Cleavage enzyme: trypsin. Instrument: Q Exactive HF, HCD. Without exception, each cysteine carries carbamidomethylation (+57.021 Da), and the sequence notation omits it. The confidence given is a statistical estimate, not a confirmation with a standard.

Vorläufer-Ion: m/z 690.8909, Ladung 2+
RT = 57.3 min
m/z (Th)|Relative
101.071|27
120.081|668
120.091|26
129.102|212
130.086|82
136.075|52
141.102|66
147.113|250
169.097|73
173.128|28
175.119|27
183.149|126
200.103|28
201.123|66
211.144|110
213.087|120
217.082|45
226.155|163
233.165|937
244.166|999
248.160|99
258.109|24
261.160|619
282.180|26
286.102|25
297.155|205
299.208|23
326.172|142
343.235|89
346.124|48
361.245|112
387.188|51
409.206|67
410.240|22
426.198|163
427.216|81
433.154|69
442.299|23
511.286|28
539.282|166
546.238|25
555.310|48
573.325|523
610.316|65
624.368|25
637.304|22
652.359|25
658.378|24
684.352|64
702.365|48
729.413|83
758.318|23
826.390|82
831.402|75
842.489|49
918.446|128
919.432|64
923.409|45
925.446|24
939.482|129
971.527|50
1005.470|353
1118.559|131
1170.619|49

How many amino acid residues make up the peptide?
Residue count: 13.

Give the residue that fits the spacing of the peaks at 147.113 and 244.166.
The step is 97.053; proline (P) has residue mass 97.053 and matches it.

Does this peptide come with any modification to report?
No, nothing to report.

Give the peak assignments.
* 147.113 = y1 +K
* 244.166 = y2 +P
* 343.235 = y3 +V
* 442.299 = y4 +V
* 658.378 = y6 +TD
* 729.413 = y7 +A
* 842.489 = y8 +L
* 971.527 = y9 +E
* 1170.619 = y11 +AQ
* 211.144 = b2 +LP
* 282.180 = b3 +A
* 410.240 = b4 +Q
* 539.282 = b5 +E
* 652.359 = b6 +L
* 939.482 = b9 +ATD
* 129.102 = y1-H2O
* 130.086 = y1-NH3
* 226.155 = y2-H2O
* 183.149 = a2
* 511.286 = a5
* 624.368 = a6
* 297.155 = int(PAQ)
* 387.188 = int(ATDV)
* 426.198 = int(PAQE)
* 610.316 = int(PAQELA)
* 101.071 = Q immonium

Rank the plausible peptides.
LPAQELATDVVPK
Confidence in the match: very strong, 99%
Apparently also in the isolation window: LFISSEEPDLTK/2 at m/z 689.86, with y2 248.160, b2 261.160, y3 361.245, y5 573.325, y6 702.365, y7 831.402, y8 918.446, y9 1005.470, y10 1118.559